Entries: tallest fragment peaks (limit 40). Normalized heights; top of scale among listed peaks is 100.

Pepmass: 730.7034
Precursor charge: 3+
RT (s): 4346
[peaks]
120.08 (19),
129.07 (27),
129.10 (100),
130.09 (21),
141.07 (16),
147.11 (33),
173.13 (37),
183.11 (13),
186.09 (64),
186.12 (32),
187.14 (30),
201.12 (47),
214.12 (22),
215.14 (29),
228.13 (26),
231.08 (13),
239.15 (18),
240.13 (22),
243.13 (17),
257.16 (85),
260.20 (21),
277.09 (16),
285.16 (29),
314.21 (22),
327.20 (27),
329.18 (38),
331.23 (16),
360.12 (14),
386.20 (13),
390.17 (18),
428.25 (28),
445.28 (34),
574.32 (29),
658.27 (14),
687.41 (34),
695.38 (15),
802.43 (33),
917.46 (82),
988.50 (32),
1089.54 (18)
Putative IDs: {"GAGVTLNVLEM(+15.99)TADDLENALK": "very strong"}
PTMs: oxidation on M11; Formula: C92H156N24O35S; Calculated monoisotopic mass: 2189.0886 Da; Precursor mass error: -0.1 ppm; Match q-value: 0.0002; Neutral mass: 2189.088 Da; Stretches of unproven order: G1-A2, L6-M11
Fragment assignments: y1+ +K = 147.11, y2+ +L = 260.20, y3+ +A = 331.23, y4+ +N = 445.28, y5+ +E = 574.32, y6+ +L = 687.41, y7+ +D = 802.43, y8+ +D = 917.46, y9+ +A = 988.50, y10+ +T = 1089.54, b2+ +GA = 129.07, b3+ +G = 186.09, b4+ +V = 285.16, b5+ +T = 386.20, y1-H2O+ = 129.10, y1-NH3+ = 130.09, y3-NH3+ = 314.21, y4-NH3+ = 428.25, b8-NH3+ = 695.38, a4+ = 257.16, int VT-CO = 173.13, int VT-H2O = 183.11, int NV-CO = 186.12, int TL-CO = 187.14, int VT = 201.12, int NV = 214.12, int TL = 215.14, int LN = 228.13, int LE = 243.13, int EM(+15.99) = 277.09, int LNV = 327.20, int TLN = 329.18, int LEM(+15.99) = 390.17

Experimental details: Derived from Mus musculus. Sample conditions: material: kidney mitochondrial membranes; genotype: wild type; health: healthy; time: age 4-5 weeks. The protein sample was treated with trypsin for digestion. Spectra from Q Exactive HF, fragmentation method HCD.